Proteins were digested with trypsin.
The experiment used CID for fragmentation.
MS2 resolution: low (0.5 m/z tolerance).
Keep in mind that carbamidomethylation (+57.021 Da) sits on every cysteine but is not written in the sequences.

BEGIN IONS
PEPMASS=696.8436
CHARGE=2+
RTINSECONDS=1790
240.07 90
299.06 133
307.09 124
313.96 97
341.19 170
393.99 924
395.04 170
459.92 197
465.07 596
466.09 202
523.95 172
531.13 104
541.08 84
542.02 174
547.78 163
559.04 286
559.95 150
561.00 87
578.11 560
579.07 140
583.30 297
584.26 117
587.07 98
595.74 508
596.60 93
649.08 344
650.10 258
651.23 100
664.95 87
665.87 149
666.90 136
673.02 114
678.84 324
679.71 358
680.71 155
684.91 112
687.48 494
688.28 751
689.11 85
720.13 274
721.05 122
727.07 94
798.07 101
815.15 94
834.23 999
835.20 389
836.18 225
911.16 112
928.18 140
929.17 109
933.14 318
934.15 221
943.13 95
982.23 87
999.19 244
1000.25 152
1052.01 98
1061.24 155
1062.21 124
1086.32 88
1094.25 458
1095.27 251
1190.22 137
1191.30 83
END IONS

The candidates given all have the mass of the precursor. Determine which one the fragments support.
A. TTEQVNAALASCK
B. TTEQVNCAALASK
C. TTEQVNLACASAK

Answer: A
Matched ions (b and y): 19 for A, 11 for B and 10 for C.

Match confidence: 99%
Fragment ions: 834.23 (y8), 393.99 (y3), 465.07 (y4), 578.11 (y5), 595.74 (y11^2), 687.48 (p-H2O^2), 835.20 (y8 13C), 649.08 (y6), 933.14 (y9), 559.04 (b5), 720.13 (y7), 999.19 (b10), 934.15 (y9 13C), 466.09 (y4 13C), 459.92 (b4), 542.02 (b5-NH3), 395.04 (y3 13C), 1061.24 (y10), 1000.25 (b10 13C), 928.18 (b9), 579.07 (y5 13C), 1190.22 (y11), 1062.21 (y10 13C), 721.05 (y7 13C), 673.02 (b6), 911.16 (b9-NH3), 531.13 (y10^2 or a5), 798.07 (b8-NH3), 313.96 (b3-H2O), 815.15 (b8), 727.07 (b7-NH3), 1086.32 (b11), 982.23 (b10-NH3), 541.08 (b5-H2O), 1191.30 (y11 13C)